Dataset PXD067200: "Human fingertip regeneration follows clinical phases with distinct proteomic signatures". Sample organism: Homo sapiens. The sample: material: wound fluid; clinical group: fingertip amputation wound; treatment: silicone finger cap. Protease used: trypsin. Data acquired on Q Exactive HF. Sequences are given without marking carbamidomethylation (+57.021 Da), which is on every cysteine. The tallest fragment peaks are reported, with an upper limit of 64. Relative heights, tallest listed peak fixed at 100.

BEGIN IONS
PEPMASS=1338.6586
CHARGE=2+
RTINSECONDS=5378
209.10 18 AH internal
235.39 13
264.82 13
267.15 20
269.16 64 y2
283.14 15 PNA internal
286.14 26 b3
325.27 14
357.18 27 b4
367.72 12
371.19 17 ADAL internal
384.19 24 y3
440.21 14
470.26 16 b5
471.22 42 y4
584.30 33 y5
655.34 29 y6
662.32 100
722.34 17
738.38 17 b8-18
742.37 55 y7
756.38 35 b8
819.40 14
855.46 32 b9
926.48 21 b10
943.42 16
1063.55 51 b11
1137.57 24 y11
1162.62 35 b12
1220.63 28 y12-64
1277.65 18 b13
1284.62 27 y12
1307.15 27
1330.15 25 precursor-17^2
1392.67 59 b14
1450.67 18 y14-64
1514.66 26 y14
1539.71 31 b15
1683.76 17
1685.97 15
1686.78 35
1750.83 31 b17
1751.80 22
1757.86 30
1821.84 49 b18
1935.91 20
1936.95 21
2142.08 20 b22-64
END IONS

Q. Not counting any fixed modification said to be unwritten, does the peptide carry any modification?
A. Yes - oxidation on M15.

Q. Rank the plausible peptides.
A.
- VADALTNAVAHVDDM[Oxidation]PNALSALSDLH, 90%

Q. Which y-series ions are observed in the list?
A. y2, y3, y4, y5, y6, y7, y11, y12 and y14.

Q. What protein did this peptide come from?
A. Hemoglobin subunit alpha (HBA1, P69905), residues 63 to 88.